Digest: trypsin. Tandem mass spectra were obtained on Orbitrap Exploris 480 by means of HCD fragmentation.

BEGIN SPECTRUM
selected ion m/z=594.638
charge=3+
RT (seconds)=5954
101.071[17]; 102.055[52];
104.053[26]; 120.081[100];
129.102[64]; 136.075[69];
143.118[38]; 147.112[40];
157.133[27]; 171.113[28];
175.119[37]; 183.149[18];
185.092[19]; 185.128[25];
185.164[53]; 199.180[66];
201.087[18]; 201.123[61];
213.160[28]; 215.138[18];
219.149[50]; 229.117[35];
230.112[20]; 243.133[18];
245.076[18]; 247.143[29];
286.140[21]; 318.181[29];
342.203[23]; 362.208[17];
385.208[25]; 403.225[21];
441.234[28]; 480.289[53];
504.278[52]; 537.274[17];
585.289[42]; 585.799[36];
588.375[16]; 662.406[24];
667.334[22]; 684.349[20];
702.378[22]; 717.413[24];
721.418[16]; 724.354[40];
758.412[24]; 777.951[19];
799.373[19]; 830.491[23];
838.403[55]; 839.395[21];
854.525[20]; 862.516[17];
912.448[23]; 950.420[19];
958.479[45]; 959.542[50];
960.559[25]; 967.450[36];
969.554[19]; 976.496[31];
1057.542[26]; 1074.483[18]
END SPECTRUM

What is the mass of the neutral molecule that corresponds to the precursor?
1780.892 Da [(m/z − 1.00728) × 3].

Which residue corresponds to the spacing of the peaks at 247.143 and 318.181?
Difference 71.038, in line with alanine (A) (residue mass 71.037).

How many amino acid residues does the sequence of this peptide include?
The peptide is 16 residues long.

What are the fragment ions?
175.12 y1 +R | 403.23 y3 +ID | 504.28 y4 +T | 667.33 y5 +Y | 724.35 y6 +G | 838.40 y7 +N | 967.45 y8 +E | 247.14 b2 +VF | 318.18 b3 +A | 702.38 b7 | 950.42 y8-NH3 | 219.15 a2 | 385.21 int AIAE | 102.06 immonium E | 120.08 immonium F | 136.08 immonium Y

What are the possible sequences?
VFAIAEALENGYTIDR
Confidence: 0.99

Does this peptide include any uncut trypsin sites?
None.

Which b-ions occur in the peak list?
b2, b3 and b7.

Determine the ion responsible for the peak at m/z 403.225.
The peak at m/z 403.225 is y3: the last 3 residues (IDR), charge 1+.

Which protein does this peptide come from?
Carbamoyl-phosphate synthase large chain (carB_2, A0A6N2XFN3, Bacteroides intestinalis), residues 424 to 439 (shared; other genes: 2).